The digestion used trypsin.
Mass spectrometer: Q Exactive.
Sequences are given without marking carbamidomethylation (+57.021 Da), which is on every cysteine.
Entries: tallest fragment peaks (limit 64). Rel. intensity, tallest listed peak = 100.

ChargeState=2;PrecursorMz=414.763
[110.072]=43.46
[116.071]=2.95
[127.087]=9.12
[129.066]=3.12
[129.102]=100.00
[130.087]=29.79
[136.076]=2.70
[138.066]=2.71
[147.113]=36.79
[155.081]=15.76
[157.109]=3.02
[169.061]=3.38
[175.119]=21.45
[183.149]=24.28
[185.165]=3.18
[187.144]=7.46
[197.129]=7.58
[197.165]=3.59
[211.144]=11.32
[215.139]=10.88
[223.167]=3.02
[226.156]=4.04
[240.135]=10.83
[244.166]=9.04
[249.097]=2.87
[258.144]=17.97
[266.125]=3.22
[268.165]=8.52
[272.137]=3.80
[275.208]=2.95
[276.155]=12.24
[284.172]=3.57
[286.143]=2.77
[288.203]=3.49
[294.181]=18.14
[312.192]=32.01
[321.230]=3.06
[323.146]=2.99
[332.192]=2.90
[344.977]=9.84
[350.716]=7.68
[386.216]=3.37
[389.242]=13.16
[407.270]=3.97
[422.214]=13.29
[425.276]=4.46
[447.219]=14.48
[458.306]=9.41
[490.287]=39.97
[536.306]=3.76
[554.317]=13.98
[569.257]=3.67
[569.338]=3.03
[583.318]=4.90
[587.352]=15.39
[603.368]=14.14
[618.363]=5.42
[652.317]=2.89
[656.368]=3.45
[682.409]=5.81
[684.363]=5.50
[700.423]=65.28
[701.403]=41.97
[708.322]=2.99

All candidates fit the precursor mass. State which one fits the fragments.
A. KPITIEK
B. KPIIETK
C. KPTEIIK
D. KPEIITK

A
b and y ions matched: 9 for A, 7 for B, 7 for C and 6 for D.

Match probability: 0.99
Annotated peaks: 129.10 (y1-H2O), 130.09 (y1-NH3), 147.11 (y1), 226.16 (b2), 258.14 (y2-H2O), 276.16 (y2), 294.18 (int PIT-H2O), 312.19 (int PIT), 321.23 (b3-H2O), 350.72 (y6(2+)), 389.24 (y3), 425.28 (int PITI), 490.29 (y4), 554.32 (int PITIE), 603.37 (y5), 682.41 (b6), 700.42 (y6)